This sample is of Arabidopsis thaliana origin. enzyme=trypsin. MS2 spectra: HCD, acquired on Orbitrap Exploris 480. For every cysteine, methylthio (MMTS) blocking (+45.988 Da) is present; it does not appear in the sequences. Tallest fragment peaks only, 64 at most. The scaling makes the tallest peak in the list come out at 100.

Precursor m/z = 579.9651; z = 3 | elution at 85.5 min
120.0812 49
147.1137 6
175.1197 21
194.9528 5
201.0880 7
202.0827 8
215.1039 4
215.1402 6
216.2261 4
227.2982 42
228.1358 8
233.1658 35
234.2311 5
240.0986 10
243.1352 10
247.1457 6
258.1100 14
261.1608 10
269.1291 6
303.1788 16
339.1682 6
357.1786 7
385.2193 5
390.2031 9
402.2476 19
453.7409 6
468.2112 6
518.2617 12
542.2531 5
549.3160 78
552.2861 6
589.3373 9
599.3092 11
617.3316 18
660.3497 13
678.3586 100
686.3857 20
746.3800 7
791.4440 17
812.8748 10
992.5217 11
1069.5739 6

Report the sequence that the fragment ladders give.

Precursor m/z 579.9651, charge 3+, neutral mass 1736.873 Da.

The y ions, taken from the C-terminus, build up from water plus a proton (19.018):
y1 175.1197: +156.1019 = R
y2 303.1788: +128.0591 = Q
y3 402.2476: +99.0688 = V
y4 549.3160: +147.0684 = F
y5 678.3586: +129.0426 = E
y6 791.4440: +113.0854 = L/I
y8 992.5217: +201.0777 = a gap (could be N + S, in either order)
Whole peptide (MH+) minus the last y ion: 745.36 = an unread stretch

Series: b; read from: N-terminus; start: a proton (1.007):
b2 261.1608: +260.1535 = a gap (could be F + L/I, in either order)
b3 390.2031: +129.0423 = E
b4 518.2617: +128.0586 = Q
b5 617.3316: +99.0699 = V
b6 746.3800: +129.0484 = E

Reading, N- to C-terminus: [260.1535 Da]EQVE[201.0777 Da]LEFVQR (unresolved stretches are given as masses). Any L could be I.

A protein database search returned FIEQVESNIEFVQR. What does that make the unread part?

- FI: calculated 260.152, observed 260.1535
- SN: calculated 201.075, observed 201.0777
The whole peptide comes to 1736.873 Da, against 1736.873 measured.

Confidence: 0.99
Fragment assignments: 678.3586 is y5 | 549.3160 is y4 | 120.0812 is imm F | 233.1658 is a2 | 175.1197 is y1 | 402.2476 is y3 | 617.3316 is b5 | 791.4440 is y6 | 303.1788 is y2 | 258.1100 is EQ internal | 660.3497 is y5-H2O | 518.2617 is b4 | 992.5217 is y8 | 240.0986 is EQ-H2O internal | 261.1608 is b2 | 243.1352 is IE internal | 589.3373 is a5 | 390.2031 is b3 | 202.0827 is SN internal | 228.1358 is QV internal | 357.1786 is EQV internal | 746.3800 is b6 | 215.1402 is IE-CO internal | 247.1457 is FV internal | 339.1682 is EQV-H2O internal | 385.2193 is y3-NH3